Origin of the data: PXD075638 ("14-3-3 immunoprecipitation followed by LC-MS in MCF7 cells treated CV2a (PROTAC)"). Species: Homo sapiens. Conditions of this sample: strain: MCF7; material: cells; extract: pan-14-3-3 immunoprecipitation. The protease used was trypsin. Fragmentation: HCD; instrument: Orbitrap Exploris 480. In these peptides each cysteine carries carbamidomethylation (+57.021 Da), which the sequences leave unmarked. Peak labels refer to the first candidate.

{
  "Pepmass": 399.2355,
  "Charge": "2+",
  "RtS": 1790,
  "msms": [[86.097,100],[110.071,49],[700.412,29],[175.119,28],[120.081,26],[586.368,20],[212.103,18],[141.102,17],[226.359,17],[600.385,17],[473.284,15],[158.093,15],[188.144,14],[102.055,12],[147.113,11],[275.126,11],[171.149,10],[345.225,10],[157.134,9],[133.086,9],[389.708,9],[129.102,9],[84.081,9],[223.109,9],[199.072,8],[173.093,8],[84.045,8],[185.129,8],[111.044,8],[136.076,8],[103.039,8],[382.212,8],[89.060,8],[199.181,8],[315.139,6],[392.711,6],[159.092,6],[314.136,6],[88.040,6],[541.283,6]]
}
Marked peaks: immonium L/I at 86.097; y1-NH3 at 158.093; y1 at 175.119; b2 at 212.103; y4 at 473.284; y5 at 586.368; y6 at 700.412
Likeliest peptide: PNLNAIR
How sure: 95%
Modifications: none
Formula: C34H60N12O10
Theoretical neutral mass: 796.4555 Da
Precursor error: +1.1 ppm
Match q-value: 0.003
From protein: Histone deacetylase 7 (HDAC7, Q8WUI4)
Residues: 876-882
Neutral mass: 796.456 Da
Residues whose order the peaks leave open: N4-I6